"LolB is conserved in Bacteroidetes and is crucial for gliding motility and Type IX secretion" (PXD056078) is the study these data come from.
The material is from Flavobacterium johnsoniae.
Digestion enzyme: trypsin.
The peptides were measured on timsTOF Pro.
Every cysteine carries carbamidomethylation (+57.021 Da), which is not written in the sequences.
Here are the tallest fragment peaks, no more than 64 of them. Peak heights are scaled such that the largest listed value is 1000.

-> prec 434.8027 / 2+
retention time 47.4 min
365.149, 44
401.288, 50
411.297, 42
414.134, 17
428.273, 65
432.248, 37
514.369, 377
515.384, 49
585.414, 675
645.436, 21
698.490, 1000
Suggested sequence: GIIAILIR
How sure: 0.99
Other possibilities: nothing close
PTMs: none | Molecular formula: C41H77N11O9 | Monoisotopic mass: 867.5906 Da | Intensity explained: 90% | Bonds covered: 4 of 7 | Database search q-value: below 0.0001 | Precursor neutral mass: 867.591 Da | Residues the ladder does not order: G1-I2, L6-R8
Peak labels: {"698.490": "y6", "585.414": "y5", "514.369": "y4", "401.288": "y3", "411.297": "int. IIAI"}